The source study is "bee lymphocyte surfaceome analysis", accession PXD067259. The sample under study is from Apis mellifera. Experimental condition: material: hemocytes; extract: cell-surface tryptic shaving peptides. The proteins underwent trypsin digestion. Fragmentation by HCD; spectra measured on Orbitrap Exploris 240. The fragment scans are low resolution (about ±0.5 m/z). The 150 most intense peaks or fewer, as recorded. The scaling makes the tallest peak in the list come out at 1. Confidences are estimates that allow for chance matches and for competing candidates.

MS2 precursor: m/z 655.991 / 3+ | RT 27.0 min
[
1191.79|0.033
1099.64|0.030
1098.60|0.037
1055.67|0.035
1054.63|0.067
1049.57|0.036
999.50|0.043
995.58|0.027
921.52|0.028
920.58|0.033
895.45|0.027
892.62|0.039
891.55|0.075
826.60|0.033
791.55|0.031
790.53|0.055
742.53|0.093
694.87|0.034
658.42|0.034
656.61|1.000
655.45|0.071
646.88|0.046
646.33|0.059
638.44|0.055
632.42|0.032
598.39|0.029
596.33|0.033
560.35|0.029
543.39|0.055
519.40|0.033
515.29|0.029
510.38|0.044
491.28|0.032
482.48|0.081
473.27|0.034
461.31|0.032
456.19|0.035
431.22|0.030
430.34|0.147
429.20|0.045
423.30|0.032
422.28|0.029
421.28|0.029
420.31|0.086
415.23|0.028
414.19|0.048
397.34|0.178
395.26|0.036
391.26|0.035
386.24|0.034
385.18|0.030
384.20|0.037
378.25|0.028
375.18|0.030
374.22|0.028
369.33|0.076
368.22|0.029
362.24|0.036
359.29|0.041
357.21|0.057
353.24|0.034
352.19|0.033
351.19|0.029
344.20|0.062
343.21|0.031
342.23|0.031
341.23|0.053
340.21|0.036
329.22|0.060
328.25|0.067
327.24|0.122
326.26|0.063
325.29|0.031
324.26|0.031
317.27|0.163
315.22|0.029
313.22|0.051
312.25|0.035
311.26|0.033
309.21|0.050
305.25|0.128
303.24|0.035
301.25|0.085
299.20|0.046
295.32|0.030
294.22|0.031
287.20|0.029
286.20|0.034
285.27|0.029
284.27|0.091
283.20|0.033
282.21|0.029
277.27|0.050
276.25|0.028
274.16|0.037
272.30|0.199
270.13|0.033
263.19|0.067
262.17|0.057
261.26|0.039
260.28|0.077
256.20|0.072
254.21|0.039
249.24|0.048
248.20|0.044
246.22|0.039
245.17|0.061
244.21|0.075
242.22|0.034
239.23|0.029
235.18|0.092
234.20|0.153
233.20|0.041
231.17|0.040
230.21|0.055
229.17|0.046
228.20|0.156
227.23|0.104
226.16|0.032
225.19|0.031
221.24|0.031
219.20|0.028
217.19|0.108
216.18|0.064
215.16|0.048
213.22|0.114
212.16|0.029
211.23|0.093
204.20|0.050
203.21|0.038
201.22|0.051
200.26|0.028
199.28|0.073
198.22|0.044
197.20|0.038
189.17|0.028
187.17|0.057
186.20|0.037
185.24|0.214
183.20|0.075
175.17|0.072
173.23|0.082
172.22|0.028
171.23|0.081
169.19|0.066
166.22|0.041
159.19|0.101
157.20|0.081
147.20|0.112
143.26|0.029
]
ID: IGDQLTM[Oxidation]HYTGTLVDGTK [very likely]
Modified residues: oxidation on M7 | Theoretical neutral mass: 1964.9513 Da | Backbone bonds with an ion: 13 of 17 | From protein: peptidylprolyl isomerase (LOC413785, A0A7M7L612) | Residues: 57-74 | Organism: Apis mellifera | Measured neutral mass: 1964.951 Da | Order taken from the database: I1-G2, L5-M7, G11-T12
Peak assignments: 305.25 [y3], 147.20 [y1], 420.31 [y4], 171.23 [b2], 891.55 [y9], 1054.63 [y10], 790.53 [y8], 414.19 [b4], 248.20 [y2], 892.62 [y9 isotope], 1055.67 [y10 isotope], 286.20 [b3], 1191.79 [y11], 519.40 [y5], 596.33 [y11++], 632.42 [y6], 791.55 [y8 isotope], 421.28 [y4 isotope]